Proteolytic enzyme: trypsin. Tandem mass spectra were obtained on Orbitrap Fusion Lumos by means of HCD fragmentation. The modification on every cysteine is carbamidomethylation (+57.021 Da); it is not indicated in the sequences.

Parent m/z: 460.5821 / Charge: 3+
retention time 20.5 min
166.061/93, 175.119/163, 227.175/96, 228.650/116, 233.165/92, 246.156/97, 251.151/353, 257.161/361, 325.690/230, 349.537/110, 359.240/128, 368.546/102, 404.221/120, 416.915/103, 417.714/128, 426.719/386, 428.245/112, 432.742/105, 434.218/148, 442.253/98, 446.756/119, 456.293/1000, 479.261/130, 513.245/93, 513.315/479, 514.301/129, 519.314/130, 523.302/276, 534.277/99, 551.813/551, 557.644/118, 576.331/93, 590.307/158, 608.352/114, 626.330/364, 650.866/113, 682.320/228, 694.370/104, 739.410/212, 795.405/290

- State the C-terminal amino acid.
  That is arginine (R).

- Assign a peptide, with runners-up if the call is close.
  K(gg)YFELEPLAR
Posterior probability: 0.99
Other contenders: none found

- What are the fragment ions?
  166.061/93 [?], 175.119/163 [y1], 227.175/96 [?], 228.650/116 [y4^2], 233.165/92 [?], 246.156/97 [y2], 251.151/353 [?], 257.161/361 [?], 325.690/230 [?], 349.537/110 [?], 359.240/128 [y3], 368.546/102 [?], 404.221/120 [?], 416.915/103 [?], 417.714/128 [?], 426.719/386 [?], 428.245/112 [?], 432.742/105 [?], 434.218/148 [?], 442.253/98 [?], 446.756/119 [?], 456.293/1000 [y4], 479.261/130 [?], 513.245/93 [?], 513.315/479 [?], 514.301/129 [?], 519.314/130 [?], 523.302/276 [?], 534.277/99 [?], 551.813/551 [?], 557.644/118 [?], 576.331/93 [?], 590.307/158 [?], 608.352/114 [?], 626.330/364 [?], 650.866/113 [?], 682.320/228 [b4], 694.370/104 [?], 739.410/212 [?], 795.405/290 [b5]

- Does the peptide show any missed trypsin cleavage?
  No.

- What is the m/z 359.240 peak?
  The peak at m/z 359.240 belongs to y3, i.e. the last 3 residues (LAR), charge 1+.

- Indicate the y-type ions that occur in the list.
  y1, y2, y3 and y4.

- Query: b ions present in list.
  b4 and b5.